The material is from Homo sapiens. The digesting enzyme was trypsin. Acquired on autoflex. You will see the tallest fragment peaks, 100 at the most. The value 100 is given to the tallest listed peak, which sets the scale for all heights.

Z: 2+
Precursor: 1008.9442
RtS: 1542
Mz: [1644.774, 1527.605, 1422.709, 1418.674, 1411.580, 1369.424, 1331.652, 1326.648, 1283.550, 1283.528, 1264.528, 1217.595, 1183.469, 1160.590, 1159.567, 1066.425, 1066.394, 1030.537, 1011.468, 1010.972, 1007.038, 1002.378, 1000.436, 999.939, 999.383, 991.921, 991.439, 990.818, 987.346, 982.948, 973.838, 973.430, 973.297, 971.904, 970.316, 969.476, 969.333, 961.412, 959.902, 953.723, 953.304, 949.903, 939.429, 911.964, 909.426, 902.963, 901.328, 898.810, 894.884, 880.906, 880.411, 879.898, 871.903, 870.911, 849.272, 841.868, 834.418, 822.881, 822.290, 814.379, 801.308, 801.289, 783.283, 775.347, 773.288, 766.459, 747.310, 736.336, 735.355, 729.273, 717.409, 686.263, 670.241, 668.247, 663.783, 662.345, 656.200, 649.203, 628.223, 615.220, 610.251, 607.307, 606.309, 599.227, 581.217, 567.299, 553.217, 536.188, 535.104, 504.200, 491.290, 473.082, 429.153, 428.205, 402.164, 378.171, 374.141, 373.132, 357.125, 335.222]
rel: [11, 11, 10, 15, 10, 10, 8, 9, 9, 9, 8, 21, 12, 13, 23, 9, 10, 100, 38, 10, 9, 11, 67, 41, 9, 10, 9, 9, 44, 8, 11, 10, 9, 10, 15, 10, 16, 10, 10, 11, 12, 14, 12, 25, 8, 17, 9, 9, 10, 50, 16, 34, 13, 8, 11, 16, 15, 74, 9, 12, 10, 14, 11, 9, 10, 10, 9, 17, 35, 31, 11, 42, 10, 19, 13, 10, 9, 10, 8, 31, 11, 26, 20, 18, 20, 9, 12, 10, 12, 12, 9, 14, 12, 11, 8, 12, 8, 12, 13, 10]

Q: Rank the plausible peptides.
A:
* EENPESDGEPVVEDGTSVK [0.99]

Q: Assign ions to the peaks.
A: b3 = 373.132, y5 = 491.290, b5-H2O = 581.217, b5 = 599.227, y6 = 606.309, PESDGE internal = 615.220, b6-H2O = 668.247, b6 = 686.263, y7 = 735.355, a7 = 773.288, b7-H2O = 783.283, b7 = 801.289, y16-NH3++ = 814.379, y16++ = 822.881, y8 = 834.418, y17-H2O++ = 870.911, y17++ = 879.898, b9-H2O = 969.333, b9-NH3 = 970.316, b9 = 987.346, precursor-H2O++ = 999.939, precursor-NH3++ = 1000.436, y10 = 1030.537, b10-H2O = 1066.394, y11 = 1159.567, b11 = 1183.469, b12-H2O = 1264.528, y13 = 1331.652, b13 = 1411.580, y14 = 1418.674, y16 = 1644.774

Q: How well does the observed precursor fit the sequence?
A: The calculated m/z comes out at 1008.9476, for an error of -3.4 ppm.

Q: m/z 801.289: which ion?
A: The signal at m/z 801.289 corresponds to b7, namely the first 7 residues (EENPESD), charge 1+.

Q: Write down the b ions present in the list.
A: b3, b5, b6, b7, b9, b11 and b13.

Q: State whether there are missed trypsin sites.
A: There are none.